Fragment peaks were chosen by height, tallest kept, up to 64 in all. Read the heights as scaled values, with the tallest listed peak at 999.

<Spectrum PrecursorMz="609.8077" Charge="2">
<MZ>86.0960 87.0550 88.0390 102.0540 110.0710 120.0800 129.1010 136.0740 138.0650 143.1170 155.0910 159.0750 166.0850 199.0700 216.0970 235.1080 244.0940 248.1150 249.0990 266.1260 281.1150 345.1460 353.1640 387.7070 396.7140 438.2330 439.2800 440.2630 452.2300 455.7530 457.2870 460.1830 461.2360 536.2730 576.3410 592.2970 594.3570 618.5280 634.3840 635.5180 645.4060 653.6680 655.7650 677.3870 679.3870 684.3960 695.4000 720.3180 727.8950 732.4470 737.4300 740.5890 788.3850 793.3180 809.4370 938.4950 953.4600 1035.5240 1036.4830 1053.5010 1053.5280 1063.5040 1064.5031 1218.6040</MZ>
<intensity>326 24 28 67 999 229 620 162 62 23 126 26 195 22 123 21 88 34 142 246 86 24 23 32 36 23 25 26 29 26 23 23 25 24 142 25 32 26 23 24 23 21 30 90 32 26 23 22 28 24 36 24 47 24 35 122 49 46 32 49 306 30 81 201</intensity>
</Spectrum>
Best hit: HQSKLTNEDF
Certainty: 0.99
Elemental formula: C52H79N15O19
Monoisotopic mass: 1217.5677 Da
Precursor mass error: +27.2 ppm
Protein match: Protein Red (IK, Q13123)
Residues: 27-36
Peak annotations: 110.0710 Imm-H | 86.0960 Imm-L/I | 266.1260 b(2) | 120.0800 Imm-F | 166.0850 y(1) | 576.3410 b(5)-H2O | 249.0990 b(2)-NH3 | 216.0970 internal-QS | 938.4950 b(8) | 677.3870 b(6)-H2O | 244.0940 internal-NE | 281.1150 y(2) | 1064.5031 y(9)-NH3 | 102.0540 Imm-E | 1053.5010 b(9) | 953.4600 y(8) | 1035.5240 b(9)-H2O | 396.7140 b(7)-NH3++ | 809.4370 b(7) | 248.1150 b(2)-H2O | 1036.4830 b(9)-NH3 | 594.3570 b(5) | 1063.5040 y(9)-H2O | 88.0390 Imm-D | 461.2360 b(8)-NH3++ | 345.1460 internal-TNE | 87.0550 Imm-N | 457.2870 internal-QSKL | 695.4000 b(6) | 353.1640 b(3) | 720.3180 y(6)-H2O

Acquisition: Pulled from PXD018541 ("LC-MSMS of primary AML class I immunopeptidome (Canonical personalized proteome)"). Sample source (organism): Homo sapiens. Sample conditions: material: leukemic blasts; clinical group: acute myeloid leukemia; extract: MHC class I peptides. There was no protease digestion in this experiment. For these measurements the instrument was Q Exactive HF.